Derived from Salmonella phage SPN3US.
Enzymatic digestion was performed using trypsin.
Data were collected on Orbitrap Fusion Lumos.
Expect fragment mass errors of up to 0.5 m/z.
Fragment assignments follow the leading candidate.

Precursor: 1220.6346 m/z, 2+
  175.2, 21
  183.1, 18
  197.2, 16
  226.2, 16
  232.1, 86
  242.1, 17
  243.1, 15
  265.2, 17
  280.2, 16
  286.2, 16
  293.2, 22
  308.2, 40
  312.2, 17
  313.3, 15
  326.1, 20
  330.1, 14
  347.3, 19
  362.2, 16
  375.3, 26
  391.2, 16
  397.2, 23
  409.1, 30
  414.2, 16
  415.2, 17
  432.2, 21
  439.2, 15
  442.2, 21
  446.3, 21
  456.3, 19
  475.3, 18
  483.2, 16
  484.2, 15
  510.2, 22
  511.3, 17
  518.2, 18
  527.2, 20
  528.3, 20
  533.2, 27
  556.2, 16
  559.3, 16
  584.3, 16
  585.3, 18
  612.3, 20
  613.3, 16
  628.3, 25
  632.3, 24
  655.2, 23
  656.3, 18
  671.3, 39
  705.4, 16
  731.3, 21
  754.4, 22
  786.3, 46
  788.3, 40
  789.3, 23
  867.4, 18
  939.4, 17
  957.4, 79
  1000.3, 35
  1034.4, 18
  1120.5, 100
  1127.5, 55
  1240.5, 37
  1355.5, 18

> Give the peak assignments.
175.2: y1, 232.1: y2, 347.3: y3, 446.3: y4, 533.2: y5, 632.3: y6, 731.3: y7, 957.4: y9, 1127.5: y11, 1240.5: y12, 1355.5: y13, 1120.5: y21²⁺, 330.1: y3-NH3, 939.4: y9-H2O, 183.1: b2-H2O, 280.2: b3-H2O

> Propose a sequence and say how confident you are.
  ISPPLTFDDVDIGLPEVVSVDGR | 99%

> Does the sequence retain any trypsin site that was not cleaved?
No.

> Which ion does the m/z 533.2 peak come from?
m/z 533.2 is labelled y5, which refers to the last 5 residues (SVDGR), charge 1+.

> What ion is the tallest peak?
m/z 1120.5, ion y21²⁺, the last 21 residues (PPLTFDDVDIGLPEVVSVDGR), charge 2+.

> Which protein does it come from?
Virion structural protein (SPN3US_0138, G5DEN1), residues 19 to 41.